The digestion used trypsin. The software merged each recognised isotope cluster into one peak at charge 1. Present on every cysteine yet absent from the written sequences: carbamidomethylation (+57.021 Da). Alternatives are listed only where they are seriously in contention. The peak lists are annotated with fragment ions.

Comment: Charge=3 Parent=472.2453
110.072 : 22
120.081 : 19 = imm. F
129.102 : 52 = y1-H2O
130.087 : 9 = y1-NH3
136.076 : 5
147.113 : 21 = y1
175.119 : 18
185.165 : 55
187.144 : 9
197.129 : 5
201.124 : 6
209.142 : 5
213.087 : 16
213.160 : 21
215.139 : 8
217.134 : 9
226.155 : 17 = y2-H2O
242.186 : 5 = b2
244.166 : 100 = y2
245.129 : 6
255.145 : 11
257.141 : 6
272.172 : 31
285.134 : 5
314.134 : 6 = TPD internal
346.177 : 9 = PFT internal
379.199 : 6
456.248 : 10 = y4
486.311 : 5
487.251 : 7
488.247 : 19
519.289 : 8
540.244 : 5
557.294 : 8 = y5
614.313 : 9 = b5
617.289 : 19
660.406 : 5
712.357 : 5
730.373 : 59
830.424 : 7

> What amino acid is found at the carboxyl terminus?
Lysine [K].

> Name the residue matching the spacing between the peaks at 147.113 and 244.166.
The gap is 97.053, which matches proline (P), residue mass 97.053.

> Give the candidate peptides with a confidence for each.
LKEDQPFTPDPK, probability 99%

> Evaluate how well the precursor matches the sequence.
The mass error is +0.1 ppm, as the calculated m/z is 472.2453.